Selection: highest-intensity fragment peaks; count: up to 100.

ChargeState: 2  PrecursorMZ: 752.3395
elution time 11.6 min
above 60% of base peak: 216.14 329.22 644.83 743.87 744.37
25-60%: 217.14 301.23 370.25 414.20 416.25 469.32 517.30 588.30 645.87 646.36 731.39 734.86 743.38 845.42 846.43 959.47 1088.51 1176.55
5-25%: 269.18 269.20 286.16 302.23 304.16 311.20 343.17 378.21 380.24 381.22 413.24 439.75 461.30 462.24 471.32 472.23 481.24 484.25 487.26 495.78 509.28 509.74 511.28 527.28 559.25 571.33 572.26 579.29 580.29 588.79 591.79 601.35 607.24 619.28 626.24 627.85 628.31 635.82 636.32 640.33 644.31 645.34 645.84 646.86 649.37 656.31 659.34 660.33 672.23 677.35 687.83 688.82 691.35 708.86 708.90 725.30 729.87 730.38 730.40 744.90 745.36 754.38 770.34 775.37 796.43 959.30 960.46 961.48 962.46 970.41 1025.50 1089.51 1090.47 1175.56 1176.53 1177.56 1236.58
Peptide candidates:
#1 SGALSENDNM(+15.99)VTLH 99%
Elemental formula: C60H98N18O25S
Error: -1.8 ppm
Share of listed intensity explained: 36%
Bond coverage: 10 of 13
Protein: H/ACA ribonucleoprotein complex subunit CBF5 (CBF5, P33322)
Position in protein: 221-234
Specificity: one end was not made by the enzyme
Stretches of unproven order: G2-A3, N9-M10, L13-H14
Assignments: 216.14 -> b3 | 269.20 -> y2 | 301.23 -> a4 | 311.20 -> b4-H2O | 329.22 -> b4 | 370.25 -> y3 | 416.25 -> b5 | 469.32 -> y4 | 517.30 -> a6 | 527.28 -> b6-H2O | 588.30 -> y10 2+ | 644.83 -> y11 2+ | 659.34 -> b7 | 708.86 -> y13 2+ | 730.40 -> y6 | 743.38 -> precursor-H2O 2+ | 845.42 -> y7 | 959.47 -> y8 | 960.46 -> y8 iso1 | 1088.51 -> y9 | 1089.51 -> y9 iso1 | 1175.56 -> y10 | 1176.53 -> y10 iso1

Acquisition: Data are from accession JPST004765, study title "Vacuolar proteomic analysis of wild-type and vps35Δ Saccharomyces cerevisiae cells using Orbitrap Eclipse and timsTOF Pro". The sample analysed here came from Saccharomyces cerevisiae. Label-free proteomics of vacuoles isolated from wild-type and vps35Δ (retromer-deficient) Saccharomyces cerevisiae BY4741 cells harvested at stationary phase. The aim is to identify retromer cargoes that accumulate on vacuoles when retromer fails and that promote vacuolar membrane curvature linked to lipid droplet degradation. Sample details: strain: BY4741; material: isolated vacuoles; genotype: wild type; time: stationary phase. For digestion, trypsin was used. Fragment m/z values are accurate only to about 0.5.